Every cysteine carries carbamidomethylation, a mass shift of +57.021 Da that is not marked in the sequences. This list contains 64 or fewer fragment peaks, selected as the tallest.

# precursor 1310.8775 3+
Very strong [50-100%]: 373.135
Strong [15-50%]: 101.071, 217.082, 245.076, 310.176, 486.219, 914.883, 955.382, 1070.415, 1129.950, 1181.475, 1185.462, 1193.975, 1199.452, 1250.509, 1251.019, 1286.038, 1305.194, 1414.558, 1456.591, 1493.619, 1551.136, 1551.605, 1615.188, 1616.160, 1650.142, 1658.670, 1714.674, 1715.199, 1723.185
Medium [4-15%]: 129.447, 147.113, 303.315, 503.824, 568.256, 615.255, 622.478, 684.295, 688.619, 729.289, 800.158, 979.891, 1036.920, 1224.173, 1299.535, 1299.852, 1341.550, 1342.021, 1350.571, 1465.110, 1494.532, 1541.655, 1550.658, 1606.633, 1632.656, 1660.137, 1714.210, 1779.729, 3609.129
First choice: DEQLESENGTEQALQGEDEKEDEKEDEEEEEYK [firm]
Mods: none | Elemental formula: C158H240N40O77 | Mass error: +0.3 ppm | Matched intensity: 75% | Bonds covered: 21 of 32 | Observed mass: 3929.611 Da
Annotated peaks: y1 = 147.113 | y2 = 310.176 | y4 = 568.256 | y7 = 955.382 | y8 = 1070.415 | y9 = 1199.452 | y11 = 1456.591 | y14(2+) = 914.883 | y16(2+) = 1036.920 | y18(2+) = 1129.950 | y19(2+) = 1193.975 | y20(2+) = 1250.509 | y21(2+) = 1286.038 | y24(2+) = 1465.110 | y25(2+) = 1493.619 | y26(2+) = 1550.658 | y27(2+) = 1615.188 | y28(2+) = 1658.670 | y29(2+) = 1723.185 | y30(2+) = 1779.729 | b2 = 245.076 | b3 = 373.135 | b4 = 486.219 | b5 = 615.255 | y19-NH3(2+) = 1185.462 | y22-NH3(2+) = 1341.550 | y26-H2O(2+) = 1541.655 | y27-NH3(2+) = 1606.633 | y28-NH3(2+) = 1650.142 | y29-H2O(2+) = 1714.210 | y29-NH3(2+) = 1714.674 | b13-NH3 = 1414.558 | a2 = 217.082 | prec-NH3(3+) = 1305.194 | Imm-Q = 101.071 | y20(2+) iso1 = 1251.019

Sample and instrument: The enzyme used for digestion was trypsin. Peptide fragmentation: HCD.